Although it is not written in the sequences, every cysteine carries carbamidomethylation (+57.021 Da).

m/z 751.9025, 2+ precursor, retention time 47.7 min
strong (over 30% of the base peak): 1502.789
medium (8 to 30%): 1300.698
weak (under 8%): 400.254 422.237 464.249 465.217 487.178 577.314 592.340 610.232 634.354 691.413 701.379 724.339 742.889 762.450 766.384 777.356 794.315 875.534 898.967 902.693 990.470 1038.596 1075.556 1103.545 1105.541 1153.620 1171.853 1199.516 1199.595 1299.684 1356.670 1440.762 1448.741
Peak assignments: none
What it could be: no confident match

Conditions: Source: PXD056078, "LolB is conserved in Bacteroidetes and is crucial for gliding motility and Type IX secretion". Species of origin: Flavobacterium johnsoniae. The protease used was trypsin. The data come from timsTOF Pro.